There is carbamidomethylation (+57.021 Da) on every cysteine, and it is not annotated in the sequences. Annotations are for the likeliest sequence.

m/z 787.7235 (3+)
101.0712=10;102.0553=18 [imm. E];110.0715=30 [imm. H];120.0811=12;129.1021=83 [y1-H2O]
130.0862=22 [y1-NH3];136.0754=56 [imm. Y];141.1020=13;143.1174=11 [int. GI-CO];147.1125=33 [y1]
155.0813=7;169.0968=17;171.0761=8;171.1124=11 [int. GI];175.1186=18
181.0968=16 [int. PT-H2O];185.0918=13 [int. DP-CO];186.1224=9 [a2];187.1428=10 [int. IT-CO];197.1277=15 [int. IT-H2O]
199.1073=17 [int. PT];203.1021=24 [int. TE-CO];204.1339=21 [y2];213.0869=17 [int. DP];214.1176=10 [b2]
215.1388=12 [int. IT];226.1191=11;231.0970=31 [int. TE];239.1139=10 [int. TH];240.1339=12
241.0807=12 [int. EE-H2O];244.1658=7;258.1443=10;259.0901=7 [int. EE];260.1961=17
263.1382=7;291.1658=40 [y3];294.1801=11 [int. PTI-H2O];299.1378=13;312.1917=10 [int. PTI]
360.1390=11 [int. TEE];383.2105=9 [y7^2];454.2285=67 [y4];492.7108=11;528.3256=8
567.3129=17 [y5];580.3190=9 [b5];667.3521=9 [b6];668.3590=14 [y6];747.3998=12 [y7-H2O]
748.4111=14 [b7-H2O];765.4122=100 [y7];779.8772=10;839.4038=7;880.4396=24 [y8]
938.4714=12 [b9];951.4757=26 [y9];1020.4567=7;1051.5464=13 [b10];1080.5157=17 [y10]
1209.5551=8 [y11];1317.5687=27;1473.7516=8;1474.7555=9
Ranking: {"VNKTHSVN(+0.98)GITEEADPTIYSGK": "99%"}
Modifications: deamidation on N8 | Molecular formula: C101H161N27O38 | Protein: Cold shock domain-containing protein E1 (CSDE1, O75534) | Position in protein: 579-600 | Organism: Homo sapiens | Neutral mass: 2360.149 Da

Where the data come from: This one is from Homo sapiens. Sample conditions: strain: ZR-75-1; material: cultured breast cancer cells; health: breast carcinoma cell line; method: label-free LC-MS/MS, Q Exactive. Peptides were produced with trypsin as the protease. The fragmentation method was HCD.